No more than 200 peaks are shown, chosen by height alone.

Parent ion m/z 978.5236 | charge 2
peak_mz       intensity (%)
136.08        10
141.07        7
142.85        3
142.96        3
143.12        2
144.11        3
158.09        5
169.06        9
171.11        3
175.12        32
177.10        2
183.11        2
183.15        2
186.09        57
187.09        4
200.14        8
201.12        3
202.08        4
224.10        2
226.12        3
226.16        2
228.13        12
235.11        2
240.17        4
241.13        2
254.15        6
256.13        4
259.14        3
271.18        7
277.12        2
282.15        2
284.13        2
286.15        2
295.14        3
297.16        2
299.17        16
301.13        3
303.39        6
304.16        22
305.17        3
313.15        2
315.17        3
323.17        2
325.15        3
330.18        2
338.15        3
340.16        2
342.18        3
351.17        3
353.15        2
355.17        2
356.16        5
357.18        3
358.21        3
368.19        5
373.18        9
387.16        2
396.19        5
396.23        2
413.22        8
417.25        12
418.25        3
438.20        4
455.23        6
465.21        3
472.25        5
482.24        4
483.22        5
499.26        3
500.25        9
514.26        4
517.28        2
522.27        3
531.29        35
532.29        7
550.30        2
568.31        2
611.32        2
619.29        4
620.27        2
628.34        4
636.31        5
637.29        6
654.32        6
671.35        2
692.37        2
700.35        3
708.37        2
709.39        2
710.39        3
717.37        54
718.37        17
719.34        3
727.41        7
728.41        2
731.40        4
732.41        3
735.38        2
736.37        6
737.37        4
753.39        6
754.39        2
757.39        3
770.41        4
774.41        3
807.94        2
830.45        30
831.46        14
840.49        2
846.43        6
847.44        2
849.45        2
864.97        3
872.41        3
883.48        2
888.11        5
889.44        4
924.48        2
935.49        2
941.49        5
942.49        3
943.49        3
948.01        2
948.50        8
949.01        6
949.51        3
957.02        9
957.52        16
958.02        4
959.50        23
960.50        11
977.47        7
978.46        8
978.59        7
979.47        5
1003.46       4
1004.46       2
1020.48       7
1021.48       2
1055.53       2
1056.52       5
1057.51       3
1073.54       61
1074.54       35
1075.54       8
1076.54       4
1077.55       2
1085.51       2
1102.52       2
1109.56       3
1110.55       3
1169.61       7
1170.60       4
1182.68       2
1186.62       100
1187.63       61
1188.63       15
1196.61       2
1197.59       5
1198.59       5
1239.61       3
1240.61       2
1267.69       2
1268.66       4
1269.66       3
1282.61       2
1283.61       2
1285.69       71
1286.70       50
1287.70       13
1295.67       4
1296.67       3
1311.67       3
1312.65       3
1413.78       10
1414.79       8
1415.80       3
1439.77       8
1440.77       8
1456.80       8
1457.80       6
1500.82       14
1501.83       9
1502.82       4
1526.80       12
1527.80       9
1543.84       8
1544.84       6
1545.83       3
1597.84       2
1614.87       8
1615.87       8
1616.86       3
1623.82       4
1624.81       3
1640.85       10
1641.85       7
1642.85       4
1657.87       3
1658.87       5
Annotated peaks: 175.12 (y1), 304.16 (y2), 417.25 (y3), 531.29 (y4), 717.37 (y5), 830.45 (y6), 959.50 (y7), 1073.54 (y8), 1186.62 (y9), 1285.69 (y10), 1456.80 (y11), 1543.84 (y12), 1657.87 (y13), 186.09 (b2), 299.17 (b3), 413.22 (b4), 500.25 (b5), 671.35 (b6), 770.41 (b7), 286.15 (y2-H2O), 514.26 (y4-NH3), 700.35 (y5-NH3), 941.49 (y7-H2O), 1055.53 (y8-H2O), 1169.61 (y9-NH3), 1267.69 (y10-H2O), 1268.66 (y10-NH3), 1439.77 (y11-NH3), 1526.80 (y12-NH3), 1640.85 (y13-NH3), 169.06 (b2-NH3), 282.15 (b3-NH3), 396.19 (b4-NH3), 482.24 (b5-H2O), 483.22 (b5-NH3), 654.32 (b6-NH3), 753.39 (b7-NH3), 1109.56 (b10-NH3), 158.09 (a2), 271.18 (a3), 472.25 (a5), 200.14 (internal NI-CO), 202.08 (internal NS), 228.13 (internal NI), 241.13 (internal SK(carb)-H2O), 259.14 (internal SK(carb)), 297.16 (internal INS-H2O), 301.13 (internal WN), 315.17 (internal INS), 342.18 (internal NIN), 355.17 (internal NSK(carb)-H2O), 357.18 (internal LNE), 358.21 (internal SK(carb)V), 373.18 (internal NSK(carb)), 187.09 (b2 isotope), 305.17 (y2 isotope), 418.25 (y3 isotope), 532.29 (y4 isotope), 718.37 (y5 isotope), 754.39 (b7-NH3 isotope), 831.46 (y6 isotope), 942.49 (y7-H2O isotope), 960.50 (y7 isotope), 1074.54 (y8 isotope), 1075.54 (y8 2nd isotope), 1076.54 (y8 3rd isotope), 1187.63 (y9 isotope), 1188.63 (y9 2nd isotope), 1269.66 (y10-NH3 isotope), 1286.70 (y10 isotope), 1287.70 (y10 2nd isotope), 1440.77 (y11-NH3 isotope), 1457.80 (y11 isotope), 1527.80 (y12-NH3 isotope), 1544.84 (y12 isotope), 1545.83 (y12 2nd isotope), 1641.85 (y13-NH3 isotope), 1642.85 (y13-NH3 2nd isotope), 1658.87 (y13 isotope)
Assignment: ANINSK(carb)VLNEIWNIER (prob. 90%)
Mods: carbamylation on K6; Chemical formula: C85H138N26O27; Calculated mass: 1955.0225 Da; Cleavages seen: 14 of 15; Stretches of unproven order: A1-N2

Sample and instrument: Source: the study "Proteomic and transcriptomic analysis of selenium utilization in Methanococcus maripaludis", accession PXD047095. Sample species: Methanococcus maripaludis. enzyme=trypsin. The instrument in this experiment was Q Exactive; ions were fragmented by HCD.